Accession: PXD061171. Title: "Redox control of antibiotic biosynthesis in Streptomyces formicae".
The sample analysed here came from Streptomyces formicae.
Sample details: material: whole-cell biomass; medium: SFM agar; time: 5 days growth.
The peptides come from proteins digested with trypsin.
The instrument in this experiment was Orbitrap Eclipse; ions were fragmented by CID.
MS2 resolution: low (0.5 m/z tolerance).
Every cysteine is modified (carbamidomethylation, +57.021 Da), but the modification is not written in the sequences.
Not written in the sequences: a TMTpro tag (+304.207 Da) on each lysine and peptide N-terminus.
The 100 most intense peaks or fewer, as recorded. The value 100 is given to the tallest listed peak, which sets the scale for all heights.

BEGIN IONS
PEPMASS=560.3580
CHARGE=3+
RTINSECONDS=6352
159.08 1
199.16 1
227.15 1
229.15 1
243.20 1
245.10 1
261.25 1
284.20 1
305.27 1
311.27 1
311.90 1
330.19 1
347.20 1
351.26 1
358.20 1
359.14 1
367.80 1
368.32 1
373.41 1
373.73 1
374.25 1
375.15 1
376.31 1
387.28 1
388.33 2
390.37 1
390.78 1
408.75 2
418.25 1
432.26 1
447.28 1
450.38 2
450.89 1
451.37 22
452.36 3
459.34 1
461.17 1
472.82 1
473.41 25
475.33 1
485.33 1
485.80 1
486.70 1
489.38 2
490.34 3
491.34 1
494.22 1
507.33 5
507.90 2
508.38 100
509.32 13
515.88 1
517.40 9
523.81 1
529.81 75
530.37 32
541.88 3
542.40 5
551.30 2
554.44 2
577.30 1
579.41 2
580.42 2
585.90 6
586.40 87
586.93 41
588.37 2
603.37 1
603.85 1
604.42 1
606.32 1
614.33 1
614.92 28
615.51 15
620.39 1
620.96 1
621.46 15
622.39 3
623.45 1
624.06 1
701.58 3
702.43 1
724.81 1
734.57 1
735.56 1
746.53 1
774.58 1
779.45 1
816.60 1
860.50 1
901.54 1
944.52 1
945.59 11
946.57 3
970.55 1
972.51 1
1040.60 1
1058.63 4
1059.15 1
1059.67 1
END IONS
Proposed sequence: LAVIDELLGK
Probability correct: 0.99
PTMs: only the fixed ones | Chemical formula: C65[13C]14H137N13[15N]4O21 | Precursor error: -0.3 ppm | Intensity explained: 70% | From protein: Phosphoglycerate kinase (pgk, A0ABY3WSF7) | Protein positions: 207-216 | Measured neutral mass: 1678.052 Da | Residues whose order the peaks leave open: L1-V3, D5-E6
Interpreted peaks: 451.37 (y1); 452.36 (y1 iso1); 473.41 (b6^2); 508.38 (y2); 509.32 (y2 iso1); 529.81 (b7^2); 586.40 (b8^2); 588.37 (b3); 614.92 (b9^2); 621.46 (y3); 701.58 (b4); 702.43 (b4 iso1); 945.59 (b6); 946.57 (b6 iso1); 1058.63 (b7)